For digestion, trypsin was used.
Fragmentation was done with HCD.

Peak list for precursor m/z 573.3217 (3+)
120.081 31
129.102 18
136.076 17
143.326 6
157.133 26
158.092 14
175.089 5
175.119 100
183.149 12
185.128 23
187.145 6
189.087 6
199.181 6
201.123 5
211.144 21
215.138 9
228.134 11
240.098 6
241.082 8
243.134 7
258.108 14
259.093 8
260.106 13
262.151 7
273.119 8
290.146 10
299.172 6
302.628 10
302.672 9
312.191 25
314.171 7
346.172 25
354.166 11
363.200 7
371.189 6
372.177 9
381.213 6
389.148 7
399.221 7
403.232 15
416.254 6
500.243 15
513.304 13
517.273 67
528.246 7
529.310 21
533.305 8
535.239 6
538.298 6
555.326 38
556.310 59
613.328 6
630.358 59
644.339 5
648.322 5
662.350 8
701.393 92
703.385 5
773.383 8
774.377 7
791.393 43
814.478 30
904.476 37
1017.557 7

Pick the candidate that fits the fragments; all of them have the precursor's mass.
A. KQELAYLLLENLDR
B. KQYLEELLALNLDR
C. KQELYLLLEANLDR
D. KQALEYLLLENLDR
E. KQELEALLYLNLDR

Option B. Matched fragment ions of the b and y series: 4 for A, 12 for B, 5 for C, 4 for D and 5 for E.

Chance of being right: 0.99
Annotation:
120.081 b2-H2O++
136.076 Imm-Y
157.133 int(LA-CO)
158.092 y1-NH3+
175.119 y1+
185.128 int(LA)
215.138 int(LE-CO)
228.134 int(LN)
241.082 int(EE-H2O)
243.134 int(LE)
259.093 int(EE)
273.119 y2-NH3+
290.146 y2+
299.172 int(ALN)
354.166 int(LEE-H2O)
372.177 int(LEE)
403.232 y3+
500.243 y4-NH3+
517.273 y4+
533.305 b4+
535.239 int(YLEE)
613.328 y5-NH3+
630.358 y5+
644.339 b5-H2O+
662.350 b5+
701.393 y6+
773.383 b6-H2O+
791.393 b6+
814.478 y7+
904.476 b7+
1017.557 b8+